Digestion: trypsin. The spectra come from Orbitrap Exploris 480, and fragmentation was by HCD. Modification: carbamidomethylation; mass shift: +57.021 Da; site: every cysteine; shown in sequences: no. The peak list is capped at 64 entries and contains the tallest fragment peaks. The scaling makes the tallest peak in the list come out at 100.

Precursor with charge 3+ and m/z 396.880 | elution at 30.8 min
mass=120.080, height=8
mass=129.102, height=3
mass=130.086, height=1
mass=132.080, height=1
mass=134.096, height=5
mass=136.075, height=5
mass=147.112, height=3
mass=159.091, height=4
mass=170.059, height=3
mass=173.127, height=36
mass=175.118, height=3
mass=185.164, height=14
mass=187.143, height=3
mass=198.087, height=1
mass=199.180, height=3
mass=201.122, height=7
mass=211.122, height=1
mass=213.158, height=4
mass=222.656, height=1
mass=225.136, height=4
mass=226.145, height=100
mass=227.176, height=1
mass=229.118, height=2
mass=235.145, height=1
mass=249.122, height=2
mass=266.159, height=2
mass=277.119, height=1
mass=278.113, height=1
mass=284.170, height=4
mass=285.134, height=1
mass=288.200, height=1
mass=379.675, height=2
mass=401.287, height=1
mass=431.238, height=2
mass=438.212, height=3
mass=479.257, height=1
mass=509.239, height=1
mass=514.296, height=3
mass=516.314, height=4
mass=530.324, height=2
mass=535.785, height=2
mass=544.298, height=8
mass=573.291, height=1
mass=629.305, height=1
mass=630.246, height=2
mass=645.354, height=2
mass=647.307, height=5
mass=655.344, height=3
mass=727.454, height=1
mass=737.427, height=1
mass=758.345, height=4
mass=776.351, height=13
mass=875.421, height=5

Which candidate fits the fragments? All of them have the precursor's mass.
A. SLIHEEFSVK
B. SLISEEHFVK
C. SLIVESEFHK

Option C: SLIVESEFHK. A count of matched b and y ions gives 4 for A, 4 for B and 8 for C.

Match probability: 99%
Peak identities:
120.080	F immonium
129.102	y1-H2O
130.086	y1-NH3
147.112	y1
173.127	a2
201.122	b2
266.159	y2-H2O
284.170	y2
379.675	y6-H2O 2+
431.238	y3
438.212	y7 2+
629.305	y5-H2O
647.307	y5
758.345	y6-H2O
776.351	y6
875.421	y7